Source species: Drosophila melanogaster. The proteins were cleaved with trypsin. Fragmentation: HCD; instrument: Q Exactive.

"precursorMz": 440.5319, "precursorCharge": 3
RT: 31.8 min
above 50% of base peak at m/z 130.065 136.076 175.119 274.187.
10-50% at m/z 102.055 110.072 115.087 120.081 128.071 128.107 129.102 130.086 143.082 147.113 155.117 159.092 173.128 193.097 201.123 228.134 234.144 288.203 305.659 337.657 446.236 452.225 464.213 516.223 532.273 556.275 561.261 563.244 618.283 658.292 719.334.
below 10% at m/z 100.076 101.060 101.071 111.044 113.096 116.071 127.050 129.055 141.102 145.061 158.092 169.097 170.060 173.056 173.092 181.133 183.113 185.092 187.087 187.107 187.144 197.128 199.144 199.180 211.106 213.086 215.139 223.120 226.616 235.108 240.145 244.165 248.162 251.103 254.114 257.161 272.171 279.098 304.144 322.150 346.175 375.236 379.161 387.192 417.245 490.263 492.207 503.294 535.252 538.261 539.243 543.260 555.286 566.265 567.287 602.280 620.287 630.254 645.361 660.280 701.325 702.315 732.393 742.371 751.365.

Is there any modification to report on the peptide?
Yes, record oxidation on M1.

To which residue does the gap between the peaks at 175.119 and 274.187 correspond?
The gap comes to 99.068. The residue that fits is valine (V), residue mass 99.068.

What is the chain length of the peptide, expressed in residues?
Peptide length = 11 residues.

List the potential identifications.
M[+15.9949]RPDWGDGDVR, almost certain

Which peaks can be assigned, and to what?
274.19 = y2, 175.12 = y1, 159.09 = immonium W, 516.22 = b4, 446.24 = y4, 452.23 = b4-CH4SO, 618.28 = y6, 561.26 = y5, 158.09 = y1-NH3, 257.16 = y2-NH3, 304.14 = b2, 240.15 = b2-CH4SO

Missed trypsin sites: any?
The peptide contains none.

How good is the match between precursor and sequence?
The m/z should be 440.5314 in theory, so the error is +1.1 ppm.

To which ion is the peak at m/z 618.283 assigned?
The identity of the m/z 618.283 peak is y6: the last 6 residues (GDGDVR), charge 1+.

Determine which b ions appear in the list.
b2 and b4.